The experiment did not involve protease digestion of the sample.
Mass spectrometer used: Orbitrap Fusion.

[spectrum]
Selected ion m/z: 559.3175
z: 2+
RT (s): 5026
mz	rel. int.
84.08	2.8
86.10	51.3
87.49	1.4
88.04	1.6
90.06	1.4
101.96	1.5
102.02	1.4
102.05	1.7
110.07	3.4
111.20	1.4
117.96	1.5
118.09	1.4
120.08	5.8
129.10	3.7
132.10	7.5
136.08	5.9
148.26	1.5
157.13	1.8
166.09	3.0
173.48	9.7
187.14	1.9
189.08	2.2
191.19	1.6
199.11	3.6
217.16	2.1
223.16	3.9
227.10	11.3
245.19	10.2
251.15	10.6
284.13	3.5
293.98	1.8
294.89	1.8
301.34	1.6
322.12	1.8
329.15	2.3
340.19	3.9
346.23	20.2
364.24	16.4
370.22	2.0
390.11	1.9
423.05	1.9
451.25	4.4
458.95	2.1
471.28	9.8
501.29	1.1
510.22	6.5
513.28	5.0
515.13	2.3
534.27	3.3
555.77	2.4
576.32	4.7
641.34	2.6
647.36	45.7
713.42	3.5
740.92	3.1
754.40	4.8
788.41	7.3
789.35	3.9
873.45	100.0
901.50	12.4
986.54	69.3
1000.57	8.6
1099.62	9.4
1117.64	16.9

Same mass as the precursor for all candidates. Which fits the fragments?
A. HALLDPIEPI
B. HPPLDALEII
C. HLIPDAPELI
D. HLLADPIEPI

Answer: C
For the b and y ions, the match counts are 4 for A, 4 for B, 10 for C and 7 for D.

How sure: 0.99
Assignments: 86.10 Imm-L/I | 88.04 Imm-D | 102.05 Imm-E | 110.07 Imm-H | 132.10 y1 | 199.11 int PE-CO | 223.16 a2 | 227.10 int PE | 245.19 y2 | 251.15 b2 | 284.13 int PDA | 340.19 int PEL | 346.23 b3-H2O | 364.24 b3 | 471.28 y4 | 510.22 int PDAPE | 576.32 b5 | 647.36 b6 | 754.40 y7 | 873.45 b8 | 986.54 b9 | 1117.64 parent